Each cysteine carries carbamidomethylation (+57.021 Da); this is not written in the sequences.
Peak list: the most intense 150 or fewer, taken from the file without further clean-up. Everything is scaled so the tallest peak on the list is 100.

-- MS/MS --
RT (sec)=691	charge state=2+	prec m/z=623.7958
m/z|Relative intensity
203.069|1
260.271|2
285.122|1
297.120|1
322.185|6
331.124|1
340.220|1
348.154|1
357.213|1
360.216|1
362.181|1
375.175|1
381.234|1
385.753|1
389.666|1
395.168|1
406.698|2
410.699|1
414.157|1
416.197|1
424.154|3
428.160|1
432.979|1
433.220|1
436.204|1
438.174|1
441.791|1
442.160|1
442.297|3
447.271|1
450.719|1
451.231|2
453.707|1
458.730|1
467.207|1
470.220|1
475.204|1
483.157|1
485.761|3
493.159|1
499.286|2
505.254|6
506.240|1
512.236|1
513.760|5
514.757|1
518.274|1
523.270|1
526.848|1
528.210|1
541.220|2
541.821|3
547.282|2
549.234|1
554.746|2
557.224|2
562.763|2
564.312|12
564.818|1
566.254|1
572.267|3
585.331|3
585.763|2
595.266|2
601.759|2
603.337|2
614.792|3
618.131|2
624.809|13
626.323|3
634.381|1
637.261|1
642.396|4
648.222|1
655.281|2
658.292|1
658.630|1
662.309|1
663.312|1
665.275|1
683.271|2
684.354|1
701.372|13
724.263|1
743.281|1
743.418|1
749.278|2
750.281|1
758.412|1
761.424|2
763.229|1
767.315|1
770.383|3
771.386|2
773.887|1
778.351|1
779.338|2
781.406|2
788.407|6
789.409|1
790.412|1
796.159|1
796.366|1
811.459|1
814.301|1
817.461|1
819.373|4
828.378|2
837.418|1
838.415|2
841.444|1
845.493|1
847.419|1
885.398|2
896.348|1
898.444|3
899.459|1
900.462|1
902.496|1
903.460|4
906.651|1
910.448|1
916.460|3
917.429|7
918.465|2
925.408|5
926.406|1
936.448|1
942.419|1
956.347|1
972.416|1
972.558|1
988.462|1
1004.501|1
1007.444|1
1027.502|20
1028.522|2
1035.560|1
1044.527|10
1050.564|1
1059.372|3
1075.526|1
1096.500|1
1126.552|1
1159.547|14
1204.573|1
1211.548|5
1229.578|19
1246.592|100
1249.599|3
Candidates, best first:
1. SDQQSHLEFR [near certain]
Formula: C52H79N17O19
Mass error: +2.6 ppm
Bond coverage: 8 of 9
Organism: Homo sapiens
Cleavage: one end was not made by the enzyme
Peaks accounted for:
m/z 203.069: b2
m/z 322.185: y2
m/z 331.124: b3
m/z 433.220: y3-H2O
m/z 442.160: b4-NH3
m/z 451.231: y3
m/z 458.730: y7++
m/z 513.760: y8-H2O++
m/z 528.210: b5-H2O
m/z 547.282: y4-NH3
m/z 564.312: y4
m/z 614.792: parent-H2O++
m/z 655.281: a6
m/z 665.275: b6-H2O
m/z 683.271: b6
m/z 684.354: y5-NH3
m/z 701.372: y5
m/z 770.383: y6-H2O
m/z 771.386: y6-H2O isotope
m/z 778.351: b7-H2O
m/z 779.338: b7-NH3
m/z 788.407: y6
m/z 789.409: y6 isotope
m/z 790.412: y6 2nd isotope
m/z 796.366: b7
m/z 898.444: y7-H2O
m/z 916.460: y7
m/z 925.408: b8
m/z 926.406: b8 isotope
m/z 1027.502: y8-NH3
m/z 1044.527: y8
m/z 1159.547: y9

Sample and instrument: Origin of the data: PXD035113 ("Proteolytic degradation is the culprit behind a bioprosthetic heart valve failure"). Source organism: Homo sapiens. Digestion enzyme: trypsin. Run on maXis.